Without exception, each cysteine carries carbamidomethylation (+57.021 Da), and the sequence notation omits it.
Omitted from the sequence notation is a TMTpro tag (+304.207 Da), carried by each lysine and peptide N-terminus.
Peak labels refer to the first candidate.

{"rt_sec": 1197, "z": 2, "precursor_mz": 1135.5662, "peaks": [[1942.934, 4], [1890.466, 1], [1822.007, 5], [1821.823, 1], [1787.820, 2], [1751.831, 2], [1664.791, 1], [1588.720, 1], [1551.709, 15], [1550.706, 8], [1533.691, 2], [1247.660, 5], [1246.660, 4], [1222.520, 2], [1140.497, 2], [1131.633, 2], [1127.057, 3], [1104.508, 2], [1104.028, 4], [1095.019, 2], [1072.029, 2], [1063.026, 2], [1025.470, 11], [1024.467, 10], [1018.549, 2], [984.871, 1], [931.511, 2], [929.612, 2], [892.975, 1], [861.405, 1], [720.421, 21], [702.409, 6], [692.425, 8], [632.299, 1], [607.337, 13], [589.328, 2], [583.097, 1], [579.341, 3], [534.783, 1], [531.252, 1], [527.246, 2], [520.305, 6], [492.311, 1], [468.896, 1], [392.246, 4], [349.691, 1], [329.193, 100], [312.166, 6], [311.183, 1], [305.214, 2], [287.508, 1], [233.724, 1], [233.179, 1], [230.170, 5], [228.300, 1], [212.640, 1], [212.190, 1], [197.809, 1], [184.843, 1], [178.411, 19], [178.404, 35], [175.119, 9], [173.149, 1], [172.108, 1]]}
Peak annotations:
y1 +R 175.119
y3 +PG 329.193
y5 +SD 531.252
y6 +T 632.299
y8 +TQ 861.405
y9 +Y 1024.467
y14 1550.706
b1 +S 392.246
b2 +Q 520.305
b3 +S 607.337
b4 +L 720.421
b6 +PN 931.511
b7 +S 1018.549
b8 +L 1131.633
b9 +D 1246.660
y3-H2O 311.183
y3-NH3 312.166
y14-NH3 1533.691
b3-H2O 589.328
b4-H2O 702.409
a2 492.311
a3 579.341
a4 692.425
p-NH3^2+ 1127.057
PNSLD internal 527.246
whole tag 305.214
y9 13C 1025.470
b9 13C 1247.660
Best candidate: SQSLPNSLDYTQTSDPGR, 99%
PTMs: only the fixed ones | Molecular formula: C89[13C]7H153N25[15N]2O36 | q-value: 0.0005 | Protein's organism: Homo sapiens | Order not fixed by the main ion series: P5-N6, T11-Q12, S14-D15, P16-G17

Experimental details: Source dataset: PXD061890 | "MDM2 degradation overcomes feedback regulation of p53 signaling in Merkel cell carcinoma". organism=Homo sapiens. Digestion of the proteins employed trypsin. Run on Orbitrap Fusion Lumos, fragmented with HCD.